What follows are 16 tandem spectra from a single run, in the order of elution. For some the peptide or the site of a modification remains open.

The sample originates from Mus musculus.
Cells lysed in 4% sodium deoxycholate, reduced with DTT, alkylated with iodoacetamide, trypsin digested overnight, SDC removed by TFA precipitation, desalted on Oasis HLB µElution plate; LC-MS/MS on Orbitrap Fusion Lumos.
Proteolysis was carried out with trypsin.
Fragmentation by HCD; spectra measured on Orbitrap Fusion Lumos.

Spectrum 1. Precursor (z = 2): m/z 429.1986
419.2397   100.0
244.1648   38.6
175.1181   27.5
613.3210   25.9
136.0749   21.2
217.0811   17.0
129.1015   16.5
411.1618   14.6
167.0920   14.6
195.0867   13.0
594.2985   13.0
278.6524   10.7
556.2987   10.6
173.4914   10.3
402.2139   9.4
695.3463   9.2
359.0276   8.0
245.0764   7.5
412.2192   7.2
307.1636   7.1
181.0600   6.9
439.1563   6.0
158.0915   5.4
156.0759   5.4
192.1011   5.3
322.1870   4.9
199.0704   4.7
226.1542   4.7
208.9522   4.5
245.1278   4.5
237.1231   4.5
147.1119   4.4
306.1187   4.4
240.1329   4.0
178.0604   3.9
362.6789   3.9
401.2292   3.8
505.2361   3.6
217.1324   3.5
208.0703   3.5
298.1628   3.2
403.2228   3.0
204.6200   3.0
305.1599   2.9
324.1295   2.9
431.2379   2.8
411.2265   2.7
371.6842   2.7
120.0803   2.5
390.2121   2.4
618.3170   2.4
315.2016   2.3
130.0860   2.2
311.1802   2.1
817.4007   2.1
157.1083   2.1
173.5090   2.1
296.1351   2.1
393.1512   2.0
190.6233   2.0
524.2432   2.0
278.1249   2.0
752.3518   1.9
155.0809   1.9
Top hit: DEGHPFR [0.99]
Annotation:
* 419.2397 = y3+
* 175.1181 = y1+
* 613.3210 = y5+
* 217.0811 = a2+
* 411.1618 = a4+
* 167.0920 = internal-GH-CO
* 195.0867 = internal-GH
* 278.6524 = y4++
* 556.2987 = y4+
* 402.2139 = y3-NH3+
* 245.0764 = b2+
* 307.1636 = y5++
* 439.1563 = b4+
* 158.0915 = y1-NH3+
* 322.1870 = y2+
* 245.1278 = internal-PF
* 306.1187 = internal-EGH-H2O
* 362.6789 = y6-H2O++
* 401.2292 = y3-H2O+
* 217.1324 = internal-PF-CO
* 305.1599 = y2-NH3+
* 324.1295 = internal-EGH
* 371.6842 = y6++
* 120.0803 = imm F
* 157.1083 = y1-H2O+

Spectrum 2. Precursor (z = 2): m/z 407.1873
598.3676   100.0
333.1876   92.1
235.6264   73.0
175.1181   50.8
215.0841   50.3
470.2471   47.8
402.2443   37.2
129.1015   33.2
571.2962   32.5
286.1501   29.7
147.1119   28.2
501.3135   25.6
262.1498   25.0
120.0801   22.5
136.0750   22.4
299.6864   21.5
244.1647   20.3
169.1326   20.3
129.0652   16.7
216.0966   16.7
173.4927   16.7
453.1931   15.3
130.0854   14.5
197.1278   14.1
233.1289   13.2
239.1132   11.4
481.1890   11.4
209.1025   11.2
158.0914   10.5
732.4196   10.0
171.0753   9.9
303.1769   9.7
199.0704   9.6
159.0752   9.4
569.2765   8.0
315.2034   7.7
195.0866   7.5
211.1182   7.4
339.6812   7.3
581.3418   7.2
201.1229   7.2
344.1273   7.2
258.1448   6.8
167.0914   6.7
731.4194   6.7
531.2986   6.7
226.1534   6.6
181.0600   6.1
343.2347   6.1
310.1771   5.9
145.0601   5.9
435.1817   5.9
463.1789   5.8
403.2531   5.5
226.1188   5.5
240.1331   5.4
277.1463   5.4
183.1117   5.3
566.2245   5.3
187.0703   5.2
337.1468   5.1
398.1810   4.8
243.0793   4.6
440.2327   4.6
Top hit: C(+39.99)VTHASR [0.70]; alternatively none of these [0.30]
Annotation:
* 333.1876 = y3+
* 235.6264 = y4++
* 175.1181 = y1+
* 215.0841 = a2+
* 470.2471 = y4+
* 571.2962 = y5+
* 286.1501 = y5++
* 262.1498 = y2+
* 453.1931 = a4+
* 239.1132 = internal-TH
* 481.1890 = b4+
* 209.1025 = internal-HA
* 158.0914 = y1-NH3+
* 159.0752 = internal-AS
* 211.1182 = internal-TH-CO
* 201.1229 = internal-VT
* 344.1273 = b3+
* 463.1789 = b4-H2O+
* 277.1463 = y5-H2O++
* 183.1117 = internal-VT-H2O
* 398.1810 = parent-H2O++
* 243.0793 = b2+

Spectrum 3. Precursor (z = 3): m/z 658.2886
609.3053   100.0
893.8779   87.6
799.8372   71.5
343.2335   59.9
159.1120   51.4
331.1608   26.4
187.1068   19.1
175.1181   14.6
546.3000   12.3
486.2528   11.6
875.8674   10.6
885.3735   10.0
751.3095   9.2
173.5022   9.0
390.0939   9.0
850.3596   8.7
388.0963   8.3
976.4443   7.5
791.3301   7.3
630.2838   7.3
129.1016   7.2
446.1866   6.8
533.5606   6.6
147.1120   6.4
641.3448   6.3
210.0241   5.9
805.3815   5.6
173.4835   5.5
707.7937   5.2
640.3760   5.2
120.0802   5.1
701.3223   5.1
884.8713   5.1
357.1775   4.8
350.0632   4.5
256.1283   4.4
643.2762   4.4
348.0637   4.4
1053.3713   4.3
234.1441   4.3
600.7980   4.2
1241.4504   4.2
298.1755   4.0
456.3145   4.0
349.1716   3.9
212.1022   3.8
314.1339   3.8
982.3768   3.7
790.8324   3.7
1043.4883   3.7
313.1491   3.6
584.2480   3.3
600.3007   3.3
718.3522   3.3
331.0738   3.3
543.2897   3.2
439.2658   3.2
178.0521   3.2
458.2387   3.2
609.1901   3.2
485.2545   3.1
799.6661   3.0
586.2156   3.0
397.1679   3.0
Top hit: SVSTPSEAGSQDSGDGAVGSR + a sodium ion in place of a proton (+21.982 Da) (site open) [0.90]
Annotation:
* 893.8779 = y19++
* 799.8372 = y17++
* 159.1120 = a2+
* 187.1068 = b2+
* 175.1181 = y1+
* 546.3000 = y6+
* 885.3735 = y19-H2O++ 13C
* 751.3095 = y16++
* 850.3596 = y18++
* 791.3301 = y17-NH3++
* 805.3815 = y9+
* 707.7937 = y15++
* 701.3223 = y8-NH3+
* 884.8713 = y19-H2O++
* 357.1775 = b4-H2O+
* 256.1283 = b3-H2O+
* 643.2762 = y14++
* 314.1339 = internal-PSE
* 790.8324 = y17-H2O++
* 718.3522 = y8+

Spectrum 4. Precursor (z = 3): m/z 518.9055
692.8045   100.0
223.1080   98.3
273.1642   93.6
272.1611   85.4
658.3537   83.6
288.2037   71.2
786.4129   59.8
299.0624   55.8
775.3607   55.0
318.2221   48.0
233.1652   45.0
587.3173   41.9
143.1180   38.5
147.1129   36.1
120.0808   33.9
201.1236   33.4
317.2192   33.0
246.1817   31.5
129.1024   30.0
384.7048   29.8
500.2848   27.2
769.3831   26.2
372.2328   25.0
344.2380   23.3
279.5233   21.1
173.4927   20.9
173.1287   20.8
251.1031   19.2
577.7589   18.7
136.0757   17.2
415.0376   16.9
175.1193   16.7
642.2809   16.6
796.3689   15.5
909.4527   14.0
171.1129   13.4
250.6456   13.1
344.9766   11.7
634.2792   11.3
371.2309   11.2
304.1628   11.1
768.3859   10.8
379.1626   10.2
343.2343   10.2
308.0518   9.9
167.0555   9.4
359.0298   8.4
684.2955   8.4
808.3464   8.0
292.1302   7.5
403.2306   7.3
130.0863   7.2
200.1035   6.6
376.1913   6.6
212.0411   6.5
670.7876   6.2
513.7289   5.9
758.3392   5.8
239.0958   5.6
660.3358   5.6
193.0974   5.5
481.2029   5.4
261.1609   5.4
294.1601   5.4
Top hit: AVTEQGAELSNEER and a sodium ion in place of a proton (+21.982 Da), position not fixed by the fragments [0.90]
Annotation:
* 692.8045 = y12++
* 272.1611 = b3+
* 143.1180 = a2+
* 577.7589 = y10++
* 175.1193 = y1+
* 642.2809 = y11++
* 171.1129 = b2+
* 634.2792 = y5+
* 304.1628 = y2+
* 684.2955 = y12-NH3++
* 808.3464 = b8+
* 513.7289 = y9++

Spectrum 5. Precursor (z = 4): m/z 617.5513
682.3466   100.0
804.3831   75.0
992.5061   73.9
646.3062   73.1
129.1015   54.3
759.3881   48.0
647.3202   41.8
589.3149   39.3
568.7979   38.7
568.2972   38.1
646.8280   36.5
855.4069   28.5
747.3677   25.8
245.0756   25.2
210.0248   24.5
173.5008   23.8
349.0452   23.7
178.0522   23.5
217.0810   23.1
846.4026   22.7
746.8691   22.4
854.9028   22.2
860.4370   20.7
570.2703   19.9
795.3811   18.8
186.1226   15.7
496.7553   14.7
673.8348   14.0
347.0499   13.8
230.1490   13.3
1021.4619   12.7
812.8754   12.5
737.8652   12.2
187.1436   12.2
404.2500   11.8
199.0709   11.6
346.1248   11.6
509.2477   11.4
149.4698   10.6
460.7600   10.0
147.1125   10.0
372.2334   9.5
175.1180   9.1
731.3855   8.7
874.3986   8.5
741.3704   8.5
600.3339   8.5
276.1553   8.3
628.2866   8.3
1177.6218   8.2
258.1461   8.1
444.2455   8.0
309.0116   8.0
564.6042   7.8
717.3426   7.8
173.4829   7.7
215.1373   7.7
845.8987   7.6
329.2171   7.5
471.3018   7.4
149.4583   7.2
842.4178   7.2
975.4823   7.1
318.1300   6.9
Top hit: TKVDSDITN(+0.98)EADGKPQTFDKEK [0.98]
Annotation:
* 682.3466 = y12++
* 804.3831 = y14++
* 992.5061 = y8+
* 646.3062 = b6+
* 129.1015 = y1-H2O+
* 759.3881 = b7+
* 589.3149 = y10++
* 646.8280 = y11++
* 855.4069 = y15++ 13C
* 747.3677 = y13++ 13C
* 245.0756 = internal-N(+0.98)E
* 217.0810 = internal-TN(+0.98)
* 746.8691 = y13++
* 854.9028 = y15++
* 860.4370 = b8+
* 570.2703 = y15+++
* 795.3811 = y14-H2O++
* 186.1226 = internal-GK
* 496.7553 = y8++
* 673.8348 = y12-NH3++
* 230.1490 = b2+
* 737.8652 = y13-H2O++
* 187.1436 = internal-IT-CO
* 404.2500 = y3+
* 199.0709 = internal-TN(+0.98)-H2O
* 346.1248 = internal-TN(+0.98)E
* 147.1125 = y1+
* 741.3704 = b7-H2O+
* 276.1553 = y2+
* 1177.6218 = y10+
* 258.1461 = y2-H2O+
* 444.2455 = b4+
* 215.1373 = internal-IT
* 845.8987 = y15-H2O++
* 329.2171 = b3+
* 842.4178 = b8-H2O+

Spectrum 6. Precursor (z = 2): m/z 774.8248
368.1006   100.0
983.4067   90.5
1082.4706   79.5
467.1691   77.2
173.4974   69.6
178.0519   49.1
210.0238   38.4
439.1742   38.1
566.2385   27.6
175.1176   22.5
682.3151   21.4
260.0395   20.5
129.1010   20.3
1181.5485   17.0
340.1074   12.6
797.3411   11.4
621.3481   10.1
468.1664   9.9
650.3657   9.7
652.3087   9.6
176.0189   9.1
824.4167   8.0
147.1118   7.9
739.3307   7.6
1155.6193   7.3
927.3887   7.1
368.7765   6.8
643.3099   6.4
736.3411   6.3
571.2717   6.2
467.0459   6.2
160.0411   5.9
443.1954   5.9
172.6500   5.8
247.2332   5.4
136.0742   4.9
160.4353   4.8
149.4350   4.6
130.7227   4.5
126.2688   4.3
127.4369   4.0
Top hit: C(+39.99)SHVVGEDSFASDR [0.40]; alternatively none of these [0.60]
Annotation:
* 368.1006 = b3+
* 983.4067 = y9+
* 1082.4706 = y10+
* 467.1691 = b4+
* 439.1742 = a4+
* 566.2385 = b5+
* 175.1176 = y1+
* 682.3151 = y6+
* 1181.5485 = y11+
* 340.1074 = a3+
* 797.3411 = y7+

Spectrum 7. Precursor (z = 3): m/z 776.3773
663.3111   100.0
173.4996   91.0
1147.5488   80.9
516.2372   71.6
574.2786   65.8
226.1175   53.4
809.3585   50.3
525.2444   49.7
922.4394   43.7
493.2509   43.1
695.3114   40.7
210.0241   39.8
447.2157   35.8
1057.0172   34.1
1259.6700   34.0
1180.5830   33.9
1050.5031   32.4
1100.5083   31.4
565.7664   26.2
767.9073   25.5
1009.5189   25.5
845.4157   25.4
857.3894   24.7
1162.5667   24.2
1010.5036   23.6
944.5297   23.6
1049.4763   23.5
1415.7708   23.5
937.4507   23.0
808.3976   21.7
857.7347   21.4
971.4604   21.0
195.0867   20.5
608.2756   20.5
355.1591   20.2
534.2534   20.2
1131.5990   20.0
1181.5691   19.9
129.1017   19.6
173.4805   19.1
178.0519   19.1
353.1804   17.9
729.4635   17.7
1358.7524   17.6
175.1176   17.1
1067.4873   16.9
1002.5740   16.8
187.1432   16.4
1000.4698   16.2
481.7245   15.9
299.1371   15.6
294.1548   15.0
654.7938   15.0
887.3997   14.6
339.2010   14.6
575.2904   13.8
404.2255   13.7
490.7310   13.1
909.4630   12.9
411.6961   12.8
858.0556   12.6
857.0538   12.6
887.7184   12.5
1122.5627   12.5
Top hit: HLFHGTEASSLPQLNSN(+0.98)GFNR [0.98]
Annotation:
* 1147.5488 = y10+
* 574.2786 = y10++
* 809.3585 = y7+
* 525.2444 = b10-H2O++
* 922.4394 = y8+
* 493.2509 = y4+
* 695.3114 = y6+
* 447.2157 = b8++
* 1180.5830 = b11+
* 1050.5031 = y9+
* 565.7664 = y10-NH3++
* 1162.5667 = b11-H2O+
* 1049.4763 = b10-H2O+
* 937.4507 = b18-H2O++
* 808.3976 = b15-NH3++
* 608.2756 = y5+
* 534.2534 = b10++
* 175.1176 = y1+
* 1067.4873 = b10+
* 481.7245 = b9-H2O++
* 339.2010 = internal-LPQ
* 490.7310 = b9++
* 411.6961 = b7++

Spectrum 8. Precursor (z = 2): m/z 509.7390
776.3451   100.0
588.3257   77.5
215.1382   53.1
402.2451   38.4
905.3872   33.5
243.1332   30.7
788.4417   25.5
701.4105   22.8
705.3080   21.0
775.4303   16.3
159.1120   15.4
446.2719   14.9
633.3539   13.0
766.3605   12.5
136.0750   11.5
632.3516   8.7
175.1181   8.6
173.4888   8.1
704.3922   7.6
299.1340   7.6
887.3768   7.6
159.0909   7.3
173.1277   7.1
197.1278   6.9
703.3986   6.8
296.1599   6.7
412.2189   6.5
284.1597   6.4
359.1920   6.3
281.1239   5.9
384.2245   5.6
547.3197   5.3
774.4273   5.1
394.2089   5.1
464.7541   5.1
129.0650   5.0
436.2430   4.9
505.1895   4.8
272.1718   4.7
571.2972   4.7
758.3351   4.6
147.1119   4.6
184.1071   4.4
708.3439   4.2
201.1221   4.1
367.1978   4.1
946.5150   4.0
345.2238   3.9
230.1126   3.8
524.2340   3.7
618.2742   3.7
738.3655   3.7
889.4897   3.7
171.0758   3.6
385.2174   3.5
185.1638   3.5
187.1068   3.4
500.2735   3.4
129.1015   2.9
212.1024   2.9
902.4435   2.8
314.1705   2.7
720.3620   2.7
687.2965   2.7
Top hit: LEASITEYA and a sodium ion in place of a proton (+21.982 Da), position not fixed by the fragments [0.90]
Annotation:
* 776.3451 = y7+
* 215.1382 = a2+
* 905.3872 = y8+
* 243.1332 = b2+
* 705.3080 = y6+
* 766.3605 = b7+
* 136.0750 = imm Y
* 887.3768 = y8-H2O+
* 173.1277 = internal-SI-CO
* 296.1599 = b3-H2O+
* 505.1895 = y4+
* 758.3351 = y7-H2O+
* 201.1221 = internal-SI
* 618.2742 = y5+
* 738.3655 = a7+
* 314.1705 = b3+
* 687.2965 = y6-H2O+

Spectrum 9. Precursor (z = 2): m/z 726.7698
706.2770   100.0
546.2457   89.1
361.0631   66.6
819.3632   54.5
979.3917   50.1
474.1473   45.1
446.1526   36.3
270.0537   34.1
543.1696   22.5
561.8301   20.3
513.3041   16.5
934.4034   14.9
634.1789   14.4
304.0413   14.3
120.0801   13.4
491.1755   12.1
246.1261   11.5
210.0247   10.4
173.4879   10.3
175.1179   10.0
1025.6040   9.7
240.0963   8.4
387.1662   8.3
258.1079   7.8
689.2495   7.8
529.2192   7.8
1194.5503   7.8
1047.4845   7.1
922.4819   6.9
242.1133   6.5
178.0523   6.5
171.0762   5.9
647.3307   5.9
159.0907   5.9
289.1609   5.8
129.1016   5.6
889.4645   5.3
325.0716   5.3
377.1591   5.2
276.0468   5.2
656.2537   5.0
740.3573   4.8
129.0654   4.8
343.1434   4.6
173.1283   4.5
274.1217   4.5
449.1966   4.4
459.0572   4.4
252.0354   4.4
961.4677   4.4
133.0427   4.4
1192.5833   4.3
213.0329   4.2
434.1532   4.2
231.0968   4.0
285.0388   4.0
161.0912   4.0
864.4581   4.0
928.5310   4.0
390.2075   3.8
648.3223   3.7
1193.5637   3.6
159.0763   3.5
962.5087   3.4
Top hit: C(+39.99)C(+57.02)GLC(+57.02)IC(+57.02)PC(+57.02)NR [0.90]
Annotation:
* 706.2770 = y5+
* 546.2457 = y4+
* 361.0631 = b3+
* 819.3632 = y6+
* 979.3917 = y7+
* 474.1473 = b4+
* 446.1526 = a4+
* 634.1789 = b5+
* 304.0413 = b2+
* 491.1755 = internal-C(+57.02)GLC(+57.02)
* 246.1261 = internal-LC(+57.02)-CO
* 175.1179 = y1+
* 689.2495 = y5-NH3+
* 529.2192 = y4-NH3+
* 289.1609 = y2+
* 276.0468 = a2+
* 274.1217 = internal-LC(+57.02)
* 449.1966 = y3+
* 133.0427 = imm C(cam)
* 434.1532 = internal-C(+57.02)IC(+57.02)

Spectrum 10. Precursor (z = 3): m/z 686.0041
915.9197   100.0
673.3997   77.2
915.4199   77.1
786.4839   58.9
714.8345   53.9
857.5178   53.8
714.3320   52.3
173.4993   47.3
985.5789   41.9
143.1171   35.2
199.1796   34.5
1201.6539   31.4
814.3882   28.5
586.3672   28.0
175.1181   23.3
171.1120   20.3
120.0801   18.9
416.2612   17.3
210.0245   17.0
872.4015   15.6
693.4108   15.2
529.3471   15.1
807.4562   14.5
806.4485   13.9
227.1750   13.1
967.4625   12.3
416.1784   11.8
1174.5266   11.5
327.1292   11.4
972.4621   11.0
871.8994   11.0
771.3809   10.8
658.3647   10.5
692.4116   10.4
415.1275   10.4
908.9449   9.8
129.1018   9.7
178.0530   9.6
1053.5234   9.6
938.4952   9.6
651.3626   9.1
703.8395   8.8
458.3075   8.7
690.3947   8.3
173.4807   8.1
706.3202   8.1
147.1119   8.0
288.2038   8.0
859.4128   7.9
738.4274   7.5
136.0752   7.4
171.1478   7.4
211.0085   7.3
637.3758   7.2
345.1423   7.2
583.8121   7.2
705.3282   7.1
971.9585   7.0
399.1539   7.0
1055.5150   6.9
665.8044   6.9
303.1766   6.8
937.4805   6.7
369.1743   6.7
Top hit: LLSDSLPPSTGTFQEAQSR with a sodium ion in place of a proton (+21.982 Da); the site is not settled [0.40]; alternatively none of these [0.60]
Annotation:
* 915.9197 = y17++ 13C
* 915.4199 = y17++
* 714.8345 = y13++ 13C
* 714.3320 = y13++
* 199.1796 = a2+
* 814.3882 = y15++
* 175.1181 = y1+
* 120.0801 = imm F
* 872.4015 = y16++ 13C
* 227.1750 = b2+
* 972.4621 = y18++ 13C
* 871.8994 = y16++
* 705.3282 = y13-H2O++
* 971.9585 = y18++
* 665.8044 = y12++

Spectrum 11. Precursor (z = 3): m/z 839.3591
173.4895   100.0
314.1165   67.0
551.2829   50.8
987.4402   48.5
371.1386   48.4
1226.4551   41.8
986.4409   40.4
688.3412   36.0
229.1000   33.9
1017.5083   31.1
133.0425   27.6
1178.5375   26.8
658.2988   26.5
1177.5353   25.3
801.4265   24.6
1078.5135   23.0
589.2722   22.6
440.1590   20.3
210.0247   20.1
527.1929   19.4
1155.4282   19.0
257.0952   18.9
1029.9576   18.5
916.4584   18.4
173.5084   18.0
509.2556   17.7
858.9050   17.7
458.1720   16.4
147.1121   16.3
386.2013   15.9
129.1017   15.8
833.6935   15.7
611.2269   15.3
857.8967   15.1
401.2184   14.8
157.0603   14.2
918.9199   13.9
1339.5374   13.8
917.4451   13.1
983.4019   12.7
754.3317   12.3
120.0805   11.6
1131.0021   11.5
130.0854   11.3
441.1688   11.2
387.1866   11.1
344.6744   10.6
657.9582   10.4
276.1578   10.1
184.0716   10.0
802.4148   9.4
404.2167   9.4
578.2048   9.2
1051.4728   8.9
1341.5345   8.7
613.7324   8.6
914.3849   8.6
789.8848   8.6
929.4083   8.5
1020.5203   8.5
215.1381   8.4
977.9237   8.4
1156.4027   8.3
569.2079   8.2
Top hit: C(+39.99)LGGSSPC(+57.02)HTDALC(+57.02)TDLHFQEK [0.75]; alternatively none of these [0.25]
Annotation:
* 314.1165 = b3+
* 551.2829 = y4+
* 371.1386 = b4+
* 1226.4551 = b12+
* 986.4409 = y16++
* 688.3412 = y5+
* 229.1000 = a2+
* 1017.5083 = y8+
* 133.0425 = imm C(cam)
* 1178.5375 = y21-NH3++
* 1177.5353 = y9+
* 801.4265 = y6+
* 589.2722 = y9++
* 440.1590 = b5-H2O+
* 527.1929 = b6-H2O+
* 1155.4282 = b11+
* 257.0952 = b2+
* 1029.9576 = y17++
* 916.4584 = y7+
* 509.2556 = y8++
* 458.1720 = b5+
* 147.1121 = y1+
* 386.2013 = y3-H2O+
* 129.1017 = y1-H2O+
* 833.6935 = parent-NH3+++
* 611.2269 = internal-PC(+57.02)HTD
* 857.8967 = y14++
* 401.2184 = y6++
* 1339.5374 = b13+
* 983.4019 = b18++
* 120.0805 = imm F
* 130.0854 = y1-NH3+
* 387.1866 = y3-NH3+
* 344.6744 = y5++
* 276.1578 = y2+
* 404.2167 = y3+
* 578.2048 = b11++
* 613.7324 = b12++
* 929.4083 = y15-NH3++
* 977.9237 = y16-NH3++
* 569.2079 = b11-H2O++

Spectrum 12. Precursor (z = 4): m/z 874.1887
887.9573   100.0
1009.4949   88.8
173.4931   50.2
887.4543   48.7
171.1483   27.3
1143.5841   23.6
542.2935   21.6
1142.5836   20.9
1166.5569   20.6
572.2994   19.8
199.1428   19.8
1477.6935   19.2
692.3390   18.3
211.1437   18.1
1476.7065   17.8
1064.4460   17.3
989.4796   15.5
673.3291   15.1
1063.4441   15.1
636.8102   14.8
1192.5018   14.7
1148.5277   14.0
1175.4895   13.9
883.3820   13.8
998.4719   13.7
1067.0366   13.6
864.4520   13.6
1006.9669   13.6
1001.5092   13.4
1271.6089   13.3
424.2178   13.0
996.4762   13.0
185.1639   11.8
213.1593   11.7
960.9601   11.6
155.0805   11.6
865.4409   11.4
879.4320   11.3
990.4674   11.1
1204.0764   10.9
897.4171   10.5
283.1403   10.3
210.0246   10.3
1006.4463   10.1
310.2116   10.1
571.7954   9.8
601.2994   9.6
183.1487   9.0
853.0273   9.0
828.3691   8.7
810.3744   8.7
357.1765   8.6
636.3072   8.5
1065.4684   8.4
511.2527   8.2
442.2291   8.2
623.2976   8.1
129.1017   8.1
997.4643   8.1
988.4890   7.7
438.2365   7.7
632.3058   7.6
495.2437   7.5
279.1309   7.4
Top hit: GPPTASPAMSPATPLVPGATSKPGPAPYAMPEYQR picked at isotope +1 [0.90]
Annotation:
* 1009.4949 = y19++
* 542.2935 = internal-PGATSK
* 1166.5569 = b13+
* 692.3390 = y5+
* 1476.7065 = y13+
* 673.3291 = y19+++
* 1148.5277 = b13-H2O+
* 424.2178 = b5+
* 960.9601 = y18++
* 155.0805 = b2+
* 897.4171 = b10+
* 310.2116 = internal-PLV
* 810.3744 = b9+
* 357.1765 = internal-PTAS
* 511.2527 = b6+

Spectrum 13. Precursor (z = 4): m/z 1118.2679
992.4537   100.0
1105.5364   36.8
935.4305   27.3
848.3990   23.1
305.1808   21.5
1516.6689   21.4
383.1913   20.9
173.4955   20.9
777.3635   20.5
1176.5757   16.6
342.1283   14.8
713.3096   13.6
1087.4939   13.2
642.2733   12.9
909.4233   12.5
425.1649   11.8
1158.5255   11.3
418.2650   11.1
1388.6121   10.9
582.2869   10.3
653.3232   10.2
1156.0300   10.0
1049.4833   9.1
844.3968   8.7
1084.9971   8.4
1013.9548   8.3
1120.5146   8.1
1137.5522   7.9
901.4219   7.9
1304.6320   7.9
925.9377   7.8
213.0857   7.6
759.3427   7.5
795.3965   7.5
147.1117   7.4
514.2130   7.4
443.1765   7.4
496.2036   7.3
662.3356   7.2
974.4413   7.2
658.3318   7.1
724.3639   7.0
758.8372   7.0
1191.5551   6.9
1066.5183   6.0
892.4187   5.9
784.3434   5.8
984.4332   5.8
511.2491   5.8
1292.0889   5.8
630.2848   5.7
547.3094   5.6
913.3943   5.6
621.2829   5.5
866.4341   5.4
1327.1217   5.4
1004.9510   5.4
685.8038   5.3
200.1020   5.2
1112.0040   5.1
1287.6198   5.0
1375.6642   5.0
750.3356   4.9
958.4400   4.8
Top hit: QESVSSQHGFAQPLDFMRVPFSSSM(+15.99)QNSFQAQHIDQNDK picked at isotope +1 [0.20]; alternatively QESVSSQHGFAQPLDFM(+15.99)RVPFSSSMQNSFQAQHIDQNDK picked at isotope +1 [0.20]; alternatively none of these [0.60]
These differ only in where the modification sits.
Annotation (top candidate):
* 1087.4939 = b10+
* 1158.5255 = b11+
* 147.1117 = y1+
* 514.2130 = b5-NH3+
* 1375.6642 = y36+++

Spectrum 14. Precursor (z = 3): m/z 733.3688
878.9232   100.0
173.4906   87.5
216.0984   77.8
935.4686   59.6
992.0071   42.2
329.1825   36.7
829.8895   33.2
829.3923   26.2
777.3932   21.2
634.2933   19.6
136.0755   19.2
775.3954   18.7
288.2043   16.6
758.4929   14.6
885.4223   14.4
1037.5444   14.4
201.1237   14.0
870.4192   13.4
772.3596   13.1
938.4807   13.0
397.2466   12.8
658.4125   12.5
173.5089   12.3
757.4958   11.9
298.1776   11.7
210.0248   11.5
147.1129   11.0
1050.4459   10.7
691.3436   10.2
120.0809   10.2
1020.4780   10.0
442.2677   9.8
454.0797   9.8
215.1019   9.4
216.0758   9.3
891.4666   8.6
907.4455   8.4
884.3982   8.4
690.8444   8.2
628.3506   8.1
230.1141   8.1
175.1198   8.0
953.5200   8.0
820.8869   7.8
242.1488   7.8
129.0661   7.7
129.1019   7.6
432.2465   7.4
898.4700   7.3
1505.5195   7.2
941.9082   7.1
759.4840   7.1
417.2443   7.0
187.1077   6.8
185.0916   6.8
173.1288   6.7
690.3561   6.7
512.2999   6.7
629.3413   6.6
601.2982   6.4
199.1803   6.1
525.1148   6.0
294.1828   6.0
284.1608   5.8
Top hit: unidentified

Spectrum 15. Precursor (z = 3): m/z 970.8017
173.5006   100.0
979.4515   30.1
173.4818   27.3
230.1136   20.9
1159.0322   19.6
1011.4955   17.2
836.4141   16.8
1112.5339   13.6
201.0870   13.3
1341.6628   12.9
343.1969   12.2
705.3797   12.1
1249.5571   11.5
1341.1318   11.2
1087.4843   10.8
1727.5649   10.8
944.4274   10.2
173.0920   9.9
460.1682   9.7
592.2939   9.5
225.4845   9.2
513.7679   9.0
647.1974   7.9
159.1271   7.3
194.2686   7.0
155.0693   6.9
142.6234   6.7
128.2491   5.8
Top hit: TQLASWSDPTEETGPVAGILDTETLEK and a sodium ion in place of a proton (+21.982 Da), position not fixed by the fragments [0.40]; alternatively none of these [0.60]
Annotation:
* 230.1136 = b2+
* 1011.4955 = y19++
* 1112.5339 = y21++
* 343.1969 = b3+
* 1341.1318 = y25++
* 1087.4843 = b10+

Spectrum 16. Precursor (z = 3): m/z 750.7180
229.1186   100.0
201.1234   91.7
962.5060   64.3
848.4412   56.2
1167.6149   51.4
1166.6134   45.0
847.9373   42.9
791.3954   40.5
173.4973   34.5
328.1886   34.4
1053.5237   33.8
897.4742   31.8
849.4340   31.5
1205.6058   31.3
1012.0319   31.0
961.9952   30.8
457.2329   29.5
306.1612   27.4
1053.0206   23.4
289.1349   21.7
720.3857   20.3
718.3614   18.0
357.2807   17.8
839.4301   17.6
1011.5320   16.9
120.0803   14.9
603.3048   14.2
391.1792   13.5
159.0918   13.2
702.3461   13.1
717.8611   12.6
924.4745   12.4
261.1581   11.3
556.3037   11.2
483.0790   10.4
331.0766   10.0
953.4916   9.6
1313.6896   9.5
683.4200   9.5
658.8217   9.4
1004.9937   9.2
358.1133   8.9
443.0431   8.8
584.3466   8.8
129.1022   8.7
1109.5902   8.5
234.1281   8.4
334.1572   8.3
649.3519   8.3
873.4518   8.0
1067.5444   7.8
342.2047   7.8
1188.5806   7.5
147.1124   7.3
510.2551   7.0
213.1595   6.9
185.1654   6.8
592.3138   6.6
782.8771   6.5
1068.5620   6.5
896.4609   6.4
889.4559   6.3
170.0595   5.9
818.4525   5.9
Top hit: DIVEVLFTQPNVELNQQNK and a sodium ion in place of a proton (+21.982 Da), position not fixed by the fragments [0.90]
Annotation:
* 229.1186 = b2+
* 201.1234 = a2+
* 848.4412 = y14++ 13C
* 847.9373 = y14++
* 791.3954 = y13++
* 328.1886 = b3+
* 897.4742 = y15++
* 1205.6058 = y10+
* 1012.0319 = y17++ 13C
* 961.9952 = y16++
* 457.2329 = b4+
* 718.3614 = y12++ 13C
* 839.4301 = y14-NH3++
* 1011.5320 = y17++
* 120.0803 = imm F
* 603.3048 = y10++
* 717.8611 = y12++
* 261.1581 = y2+
* 556.3037 = b5+
* 953.4916 = y16-NH3++
* 658.8217 = y11-NH3++
* 129.1022 = y1-H2O+
* 342.2047 = internal-IVE
* 1188.5806 = y10-NH3+
* 147.1124 = y1+
* 782.8771 = y13-NH3++